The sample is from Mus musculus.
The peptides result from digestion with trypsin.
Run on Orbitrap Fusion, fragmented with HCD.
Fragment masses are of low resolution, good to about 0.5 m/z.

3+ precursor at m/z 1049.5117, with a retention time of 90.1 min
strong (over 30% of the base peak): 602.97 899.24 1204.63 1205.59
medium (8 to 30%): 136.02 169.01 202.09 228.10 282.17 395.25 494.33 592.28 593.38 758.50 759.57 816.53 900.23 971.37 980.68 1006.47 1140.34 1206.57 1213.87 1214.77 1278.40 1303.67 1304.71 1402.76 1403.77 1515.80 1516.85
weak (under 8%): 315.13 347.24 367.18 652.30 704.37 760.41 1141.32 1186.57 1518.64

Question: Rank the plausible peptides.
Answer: INSNYEFCDTYPAIIVVPTSVKDDDLSK
Chance of being right: 99%

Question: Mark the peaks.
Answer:
- 136.02: imm(Y)
- 228.10: b2
- 315.13: b3
- 347.24: y3
- 592.28: b5
- 602.97: y11²⁺
- 652.30: y12²⁺
- 704.37: b6-NH3
- 758.50: y14²⁺
- 816.53: b14²⁺
- 899.24: y17²⁺
- 971.37: b8
- 980.68: y18²⁺
- 1006.47: y9
- 1140.34: y21²⁺
- 1186.57: y11-H2O
- 1204.63: y11
- 1205.59: y11 isotope
- 1213.87: y22²⁺
- 1278.40: y23²⁺
- 1303.67: y12
- 1304.71: y12 isotope
- 1402.76: y13
- 1403.77: y13 isotope
- 1515.80: y14
- 1516.85: y14 isotope
- 1518.64: b13

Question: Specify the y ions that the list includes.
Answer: y3, y9, y11, y12, y13, y14, y17, y18, y21, y22 and y23.

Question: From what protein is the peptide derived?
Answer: Phosphatidylinositol-3-phosphate phosphatase MTMR1 (Mtmr1, Q9Z2C4), residues 255 to 282.

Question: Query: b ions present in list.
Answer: b2, b3, b5, b8, b13 and b14.

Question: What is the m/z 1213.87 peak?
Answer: The ion y22²⁺ gives the peak at m/z 1213.87; it corresponds to the last 22 residues (FCDTYPAIIVVPTSVKDDDLSK), charge 2+.